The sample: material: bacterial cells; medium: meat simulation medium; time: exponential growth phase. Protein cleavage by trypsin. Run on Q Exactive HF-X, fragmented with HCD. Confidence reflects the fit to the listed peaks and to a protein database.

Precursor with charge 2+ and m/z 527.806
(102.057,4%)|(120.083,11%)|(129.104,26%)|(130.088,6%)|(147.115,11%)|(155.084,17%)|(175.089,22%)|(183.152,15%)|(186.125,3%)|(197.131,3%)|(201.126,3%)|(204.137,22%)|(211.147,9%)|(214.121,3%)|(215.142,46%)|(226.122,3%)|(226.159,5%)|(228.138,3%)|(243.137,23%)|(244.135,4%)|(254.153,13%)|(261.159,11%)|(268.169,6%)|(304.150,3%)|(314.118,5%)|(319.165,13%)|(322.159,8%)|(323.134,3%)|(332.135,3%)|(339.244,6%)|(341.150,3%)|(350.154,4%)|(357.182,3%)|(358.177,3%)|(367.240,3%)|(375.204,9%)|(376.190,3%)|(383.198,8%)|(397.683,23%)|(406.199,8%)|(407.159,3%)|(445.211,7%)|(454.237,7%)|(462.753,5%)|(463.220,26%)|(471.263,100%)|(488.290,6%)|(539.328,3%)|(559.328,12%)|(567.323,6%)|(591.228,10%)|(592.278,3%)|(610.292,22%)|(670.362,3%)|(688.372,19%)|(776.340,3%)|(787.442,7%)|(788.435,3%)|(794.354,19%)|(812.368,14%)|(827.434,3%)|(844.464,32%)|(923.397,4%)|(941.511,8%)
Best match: LPGVEALNNK
Reliability: high
Modified residues: none; Chemical formula: C46H79N13O15; Matched intensity: 50%; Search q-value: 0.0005; Cleavage: one end was not made by the enzyme
Peak identities:
(102.057,4%) E immonium|(120.083,11%) unknown|(129.104,26%) y1-H2O+|(130.088,6%) y1-NH3+|(147.115,11%) y1+|(155.084,17%) unknown|(175.089,22%) unknown|(183.152,15%) a2+|(186.125,3%) unknown|(197.131,3%) unknown|(201.126,3%) unknown|(204.137,22%) unknown|(211.147,9%) b2+|(214.121,3%) unknown|(215.142,46%) unknown|(226.122,3%) unknown|(226.159,5%) unknown|(228.138,3%) unknown|(243.137,23%) unknown|(244.135,4%) y2-NH3+|(254.153,13%) int. PGV|(261.159,11%) y2+|(268.169,6%) b3+|(304.150,3%) unknown|(314.118,5%) unknown|(319.165,13%) unknown|(322.159,8%) unknown|(323.134,3%) unknown|(332.135,3%) unknown|(339.244,6%) a4+|(341.150,3%) unknown|(350.154,4%) unknown|(357.182,3%) int. GVEA|(358.177,3%) y3-NH3+|(367.240,3%) b4+|(375.204,9%) y3+|(376.190,3%) unknown|(383.198,8%) int. PGVE|(397.683,23%) unknown|(406.199,8%) unknown|(407.159,3%) unknown|(445.211,7%) unknown|(454.237,7%) int. PGVEA|(462.753,5%) y9-NH3++|(463.220,26%) unknown|(471.263,100%) y9++|(488.290,6%) y4+|(539.328,3%) a6+|(559.328,12%) y5+|(567.323,6%) b6+|(591.228,10%) unknown|(592.278,3%) unknown|(610.292,22%) unknown|(670.362,3%) y6-H2O+|(688.372,19%) y6+|(776.340,3%) unknown|(787.442,7%) y7+|(788.435,3%) unknown|(794.354,19%) unknown|(812.368,14%) unknown|(827.434,3%) y8-NH3+|(844.464,32%) y8+|(923.397,4%) unknown|(941.511,8%) y9+